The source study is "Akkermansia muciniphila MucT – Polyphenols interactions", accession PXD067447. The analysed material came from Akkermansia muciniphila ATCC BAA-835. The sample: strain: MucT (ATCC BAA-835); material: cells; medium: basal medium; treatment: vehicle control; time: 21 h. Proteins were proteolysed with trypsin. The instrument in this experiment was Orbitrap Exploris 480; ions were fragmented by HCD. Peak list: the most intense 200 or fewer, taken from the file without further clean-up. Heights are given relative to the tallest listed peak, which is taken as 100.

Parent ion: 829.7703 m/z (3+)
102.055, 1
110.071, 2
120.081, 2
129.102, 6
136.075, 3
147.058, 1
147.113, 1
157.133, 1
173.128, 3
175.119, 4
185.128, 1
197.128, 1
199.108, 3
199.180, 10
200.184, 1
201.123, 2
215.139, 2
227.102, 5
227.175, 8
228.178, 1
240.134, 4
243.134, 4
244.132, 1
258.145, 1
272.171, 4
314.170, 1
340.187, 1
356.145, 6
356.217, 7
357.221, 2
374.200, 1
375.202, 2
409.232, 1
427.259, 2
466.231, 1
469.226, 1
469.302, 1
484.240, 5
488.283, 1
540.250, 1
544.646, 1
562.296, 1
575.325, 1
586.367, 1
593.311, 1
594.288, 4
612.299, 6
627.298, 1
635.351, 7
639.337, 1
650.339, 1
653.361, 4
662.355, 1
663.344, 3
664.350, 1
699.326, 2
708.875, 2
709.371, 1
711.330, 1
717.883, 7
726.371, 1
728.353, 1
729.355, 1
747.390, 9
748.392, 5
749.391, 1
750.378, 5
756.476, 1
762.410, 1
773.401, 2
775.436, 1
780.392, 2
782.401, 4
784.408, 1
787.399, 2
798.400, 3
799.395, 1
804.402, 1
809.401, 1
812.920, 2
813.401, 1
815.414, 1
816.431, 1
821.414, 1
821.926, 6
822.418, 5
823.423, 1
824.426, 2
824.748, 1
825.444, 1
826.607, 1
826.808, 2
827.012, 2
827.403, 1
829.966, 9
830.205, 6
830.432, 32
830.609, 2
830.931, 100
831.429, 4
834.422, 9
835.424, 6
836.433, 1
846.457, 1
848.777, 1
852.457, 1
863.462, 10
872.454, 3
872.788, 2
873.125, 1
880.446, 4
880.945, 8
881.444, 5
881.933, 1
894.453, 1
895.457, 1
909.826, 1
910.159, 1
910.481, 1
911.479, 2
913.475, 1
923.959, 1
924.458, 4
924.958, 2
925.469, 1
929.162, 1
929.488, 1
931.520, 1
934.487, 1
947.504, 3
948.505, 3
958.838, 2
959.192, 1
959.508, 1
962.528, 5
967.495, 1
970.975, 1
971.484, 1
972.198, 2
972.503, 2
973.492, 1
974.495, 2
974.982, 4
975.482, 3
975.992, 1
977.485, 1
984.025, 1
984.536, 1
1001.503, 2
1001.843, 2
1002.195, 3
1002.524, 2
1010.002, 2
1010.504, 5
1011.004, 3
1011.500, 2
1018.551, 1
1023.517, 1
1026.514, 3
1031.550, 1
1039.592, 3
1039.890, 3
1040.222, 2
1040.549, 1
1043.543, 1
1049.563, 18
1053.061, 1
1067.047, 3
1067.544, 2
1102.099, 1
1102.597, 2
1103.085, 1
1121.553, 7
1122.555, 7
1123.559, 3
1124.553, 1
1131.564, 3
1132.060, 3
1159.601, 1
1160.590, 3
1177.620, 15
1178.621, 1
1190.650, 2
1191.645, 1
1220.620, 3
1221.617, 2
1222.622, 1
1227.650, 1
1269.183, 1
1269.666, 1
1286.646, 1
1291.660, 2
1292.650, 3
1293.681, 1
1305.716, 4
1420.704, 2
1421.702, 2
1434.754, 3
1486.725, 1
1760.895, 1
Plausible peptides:
1. ILELATSPELEAVC(pam)ISPGPSHPR, strong
Share of listed intensity explained: 22%; Bond coverage: 17 of 22; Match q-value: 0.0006; From protein: Anthranilate phosphoribosyltransferase (trpD, B2ULG6); Protein's organism: Akkermansia muciniphila; Measured neutral mass: 2486.289 Da; Residues the ladder does not order: A5-T6, P8-L10, P19-S20
Assignments:
102.055 → imm. E
110.071 → imm. H
175.119 → y1+
199.180 → a2+
200.184 → a2+ iso1
227.175 → b2+
228.178 → b2+ iso1
272.171 → y2+
314.170 → internal ELA
340.187 → internal PEL
356.217 → b3+
357.221 → b3+ iso1
374.200 → y7++
409.232 → y3+
469.226 → internal PELE
469.302 → b4+
593.311 → y5+
639.337 → internal PELEAV
650.339 → y6+
747.390 → y7+
748.392 → y7+ iso1
749.391 → y7+ iso2
834.422 → y8+
835.424 → y8+ iso1
836.433 → y8+ iso2
880.446 → y16++
880.945 → y16++ iso1
881.444 → y16++ iso2
923.959 → y17++
947.504 → y9+
948.505 → y9+ iso1
1010.002 → y19++
1121.553 → y10+
1122.555 → y10+ iso1
1123.559 → y10+ iso2
1124.553 → y10+ iso3
1220.620 → y11+
1221.617 → y11+ iso1
1222.622 → y11+ iso2
1291.660 → y12+
1420.704 → y13+
1421.702 → y13+ iso1